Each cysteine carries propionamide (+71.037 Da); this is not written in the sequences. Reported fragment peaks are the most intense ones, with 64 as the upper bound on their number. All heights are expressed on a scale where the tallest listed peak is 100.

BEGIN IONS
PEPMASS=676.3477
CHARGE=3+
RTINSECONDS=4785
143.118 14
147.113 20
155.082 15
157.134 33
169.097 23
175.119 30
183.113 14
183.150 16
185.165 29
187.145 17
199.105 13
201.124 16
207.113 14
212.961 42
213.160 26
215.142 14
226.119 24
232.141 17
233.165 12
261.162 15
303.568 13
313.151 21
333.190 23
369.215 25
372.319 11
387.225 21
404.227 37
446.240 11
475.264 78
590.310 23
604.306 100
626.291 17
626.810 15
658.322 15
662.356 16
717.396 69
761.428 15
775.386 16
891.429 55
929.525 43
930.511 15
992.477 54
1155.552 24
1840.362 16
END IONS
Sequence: ISSVLFGPAYTCLEAATGR (prob. 0.99)
Molecular formula: C90H143N23O28S
Calculated monoisotopic mass: 2026.0194 Da
Precursor mass error: +0.9 ppm
Share of listed intensity explained: 52%
Bond coverage: 10 of 18
Observed mass: 2026.021 Da
Ions assigned: 175.12 = y1; 232.14 = y2; 333.19 = y3; 404.23 = y4; 475.26 = y5; 604.31 = y6; 717.40 = y7; 1155.55 = y10; 201.12 = b2; 387.23 = b4; 183.11 = b2-H2O; 369.22 = b4-H2O; 155.08 = internal-GP; 169.10 = internal-PA; 185.17 = internal-VL-CO; 213.16 = internal-VL; 226.12 = internal-GPA; 233.17 = internal-LF-CO; 261.16 = internal-LF

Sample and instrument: Biological source: Bos taurus. Experimental condition: strain: German Holstein; material: kidney cortex and medulla; medium: total mixed ration, 15% crude protein. Proteolytic enzyme: trypsin. The spectra were recorded on Q Exactive HF.